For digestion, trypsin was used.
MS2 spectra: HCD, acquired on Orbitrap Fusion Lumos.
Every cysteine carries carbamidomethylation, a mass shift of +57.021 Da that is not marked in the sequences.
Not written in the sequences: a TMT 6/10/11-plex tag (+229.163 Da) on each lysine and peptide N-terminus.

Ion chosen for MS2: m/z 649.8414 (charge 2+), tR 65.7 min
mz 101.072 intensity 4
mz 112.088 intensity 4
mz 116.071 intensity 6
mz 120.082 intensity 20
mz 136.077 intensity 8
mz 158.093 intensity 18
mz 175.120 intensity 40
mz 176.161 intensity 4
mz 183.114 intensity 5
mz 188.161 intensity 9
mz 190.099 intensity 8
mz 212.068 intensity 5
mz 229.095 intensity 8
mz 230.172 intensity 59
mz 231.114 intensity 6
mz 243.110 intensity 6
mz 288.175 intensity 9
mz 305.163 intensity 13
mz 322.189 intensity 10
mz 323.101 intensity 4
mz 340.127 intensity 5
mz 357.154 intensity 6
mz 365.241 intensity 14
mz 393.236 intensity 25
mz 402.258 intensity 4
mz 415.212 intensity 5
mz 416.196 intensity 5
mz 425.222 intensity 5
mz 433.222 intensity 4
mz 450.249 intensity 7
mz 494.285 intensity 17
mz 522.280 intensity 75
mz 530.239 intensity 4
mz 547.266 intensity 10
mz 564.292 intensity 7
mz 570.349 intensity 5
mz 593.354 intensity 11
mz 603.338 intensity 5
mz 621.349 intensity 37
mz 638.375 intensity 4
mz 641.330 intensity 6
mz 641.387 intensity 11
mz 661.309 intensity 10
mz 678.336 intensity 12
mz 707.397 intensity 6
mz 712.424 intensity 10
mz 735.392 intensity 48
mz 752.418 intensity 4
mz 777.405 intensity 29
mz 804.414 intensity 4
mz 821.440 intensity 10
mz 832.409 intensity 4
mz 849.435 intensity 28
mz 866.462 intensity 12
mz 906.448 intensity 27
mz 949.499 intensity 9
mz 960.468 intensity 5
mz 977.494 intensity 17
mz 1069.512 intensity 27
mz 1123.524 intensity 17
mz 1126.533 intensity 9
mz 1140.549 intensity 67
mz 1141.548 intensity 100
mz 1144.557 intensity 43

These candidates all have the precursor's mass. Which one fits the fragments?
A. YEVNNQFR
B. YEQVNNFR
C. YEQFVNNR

A, YEVNNQFR. In terms of matched b and y ions, the counts are 13 for A, 7 for B and 5 for C.

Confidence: very high
Annotation: 175.120 y1; 322.189 y2; 450.249 y3; 564.292 y4; 678.336 y5; 777.405 y6; 906.448 y7; 393.236 b1; 522.280 b2; 621.349 b3; 735.392 b4; 849.435 b5; 977.494 b6; 158.093 y1-NH3; 305.163 y2-NH3; 433.222 y3-NH3; 547.266 y4-NH3; 661.309 y5-NH3; 603.338 b3-H2O; 832.409 b5-NH3; 960.468 b6-NH3; 365.241 a1; 494.285 a2; 593.354 a3; 707.397 a4; 821.440 a5; 949.499 a6; 641.330 precursor-NH3^2; 229.095 internal NN; 243.110 internal NQ; 357.154 internal NNQ; 101.072 imm. Q; 112.088 imm. R-NH3; 120.082 imm. F; 136.077 imm. Y; 230.172 cleaved tag